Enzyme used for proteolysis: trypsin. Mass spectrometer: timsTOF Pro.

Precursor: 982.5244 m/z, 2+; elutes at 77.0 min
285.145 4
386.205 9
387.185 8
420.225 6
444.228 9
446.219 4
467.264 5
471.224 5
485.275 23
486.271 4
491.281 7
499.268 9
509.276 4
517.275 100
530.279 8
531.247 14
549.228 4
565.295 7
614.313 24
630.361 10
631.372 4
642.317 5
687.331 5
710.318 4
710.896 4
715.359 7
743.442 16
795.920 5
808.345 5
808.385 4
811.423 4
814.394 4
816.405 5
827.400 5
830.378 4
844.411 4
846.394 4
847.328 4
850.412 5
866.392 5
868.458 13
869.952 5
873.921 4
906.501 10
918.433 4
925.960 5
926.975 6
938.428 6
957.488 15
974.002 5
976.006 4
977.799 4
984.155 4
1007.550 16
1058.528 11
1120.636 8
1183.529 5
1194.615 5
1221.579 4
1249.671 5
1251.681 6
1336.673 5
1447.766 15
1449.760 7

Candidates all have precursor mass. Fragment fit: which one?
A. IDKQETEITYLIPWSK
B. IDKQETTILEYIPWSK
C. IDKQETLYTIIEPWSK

A.

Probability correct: 99%
Peak annotations:
- internal KQE, 386.205
- y3, 420.225
- b4-H2O, 467.264
- b4, 485.275
- internal ITYL, 491.281
- y4-H2O, 499.268
- y4, 517.275
- b5, 614.313
- y5, 630.361
- b6, 715.359
- y6, 743.442
- y13-NH3++, 795.920
- a7, 816.405
- b7, 844.411
- y14++, 868.458
- y7, 906.501
- b8, 957.488
- precursor-NH3++, 974.002
- y8, 1007.550
- b9, 1058.528
- y9, 1120.636
- b10, 1221.579
- y10, 1249.671
- b12, 1447.766